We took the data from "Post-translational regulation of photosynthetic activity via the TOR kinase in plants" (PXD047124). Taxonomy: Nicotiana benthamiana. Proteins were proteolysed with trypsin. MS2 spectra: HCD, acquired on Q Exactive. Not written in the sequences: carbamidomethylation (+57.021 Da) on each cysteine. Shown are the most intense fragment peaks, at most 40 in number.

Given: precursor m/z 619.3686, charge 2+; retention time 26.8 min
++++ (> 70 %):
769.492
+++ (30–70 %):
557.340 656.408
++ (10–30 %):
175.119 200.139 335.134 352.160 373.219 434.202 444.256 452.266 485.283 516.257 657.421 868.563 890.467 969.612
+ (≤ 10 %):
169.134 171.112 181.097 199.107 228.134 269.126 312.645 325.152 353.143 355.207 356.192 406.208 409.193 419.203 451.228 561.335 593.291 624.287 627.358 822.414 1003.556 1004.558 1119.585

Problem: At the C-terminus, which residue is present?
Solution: Arginine, i.e. R.

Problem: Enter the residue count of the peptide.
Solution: Length: 12 residues.

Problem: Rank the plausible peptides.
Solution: NGPTVLVLAPTR
Assignment confidence: 0.99

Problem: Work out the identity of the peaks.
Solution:
171.112 → int(PT-CO)
175.119 → y1+
181.097 → int(PT-H2O)
199.107 → int(PT)
269.126 → b3+
352.160 → b4-H2O+
353.143 → b4-NH3+
355.207 → y3-H2O+
356.192 → y3-NH3+
373.219 → y3+
444.256 → y4+
451.228 → b5-H2O+
557.340 → y5+
656.408 → y6+
769.492 → y7+
868.563 → y8+
969.612 → y9+

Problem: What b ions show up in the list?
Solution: b3.

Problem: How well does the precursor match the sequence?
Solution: Calculated m/z: 619.3668; error: +2.9 ppm.

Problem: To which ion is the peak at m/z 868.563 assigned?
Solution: m/z 868.563 is y8+: the last 8 residues (VLVLAPTR), charge 1+.